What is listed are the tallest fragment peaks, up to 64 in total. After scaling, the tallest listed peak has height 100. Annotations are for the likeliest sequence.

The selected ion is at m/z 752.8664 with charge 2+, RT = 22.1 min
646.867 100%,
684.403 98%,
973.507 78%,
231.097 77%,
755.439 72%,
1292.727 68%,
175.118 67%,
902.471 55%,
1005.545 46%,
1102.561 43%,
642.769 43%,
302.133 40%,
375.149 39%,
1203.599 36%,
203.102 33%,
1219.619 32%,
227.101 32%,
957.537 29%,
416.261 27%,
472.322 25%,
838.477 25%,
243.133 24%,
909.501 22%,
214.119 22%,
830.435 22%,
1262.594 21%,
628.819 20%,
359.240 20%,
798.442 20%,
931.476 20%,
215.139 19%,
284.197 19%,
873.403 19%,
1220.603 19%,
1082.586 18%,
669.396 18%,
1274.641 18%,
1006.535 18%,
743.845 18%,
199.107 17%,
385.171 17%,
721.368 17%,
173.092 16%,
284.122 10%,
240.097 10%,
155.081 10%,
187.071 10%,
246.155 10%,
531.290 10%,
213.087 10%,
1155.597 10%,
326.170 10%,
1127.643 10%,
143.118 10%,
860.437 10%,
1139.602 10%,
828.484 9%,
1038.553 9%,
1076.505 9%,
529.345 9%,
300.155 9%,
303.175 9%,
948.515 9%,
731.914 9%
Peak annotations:
175.118,y1 +R
246.155,y2 +A
359.240,y3 +L
472.322,y4 +I
684.403,y6 +PD
755.439,y7 +A
902.471,y8 +M[Oxidation]
973.507,y9 +A
1102.561,y10 +E
1203.599,y11 +T
1274.641,y12 +A
231.097,b2 +TE
302.133,b3 +A
838.477,y8-CH4SO
1038.553,y10-CH4SO
1139.602,y11-CH4SO
628.819,y12-H2O++
213.087,b2-H2O
284.122,b3-H2O
385.171,b4-H2O
203.102,a2
155.081,internal-AT-H2O
173.092,internal-AT
326.170,internal-PDI
Rank 1: TEATEAM[Oxidation]APDILAR (99%)
Theoretical neutral mass: 1503.7239 Da | Intensity explained: 48% | Backbone bonds with an ion: 11 of 13 | Source protein: Protein phosphatase inhibitor 2 (PPP1R2, P41236) | Species: Homo sapiens | Neutral mass: 1503.718 Da | Residues whose order the peaks leave open: T1-E2, P9-D10

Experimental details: The analysed material came from Homo sapiens. Sample conditions: run type: fraction series; strain: Jurkat; material: cell lysate; extract: ubiquitinated peptides (COFRADIC enrichment); method: Q Exactive. Fragmented by HCD.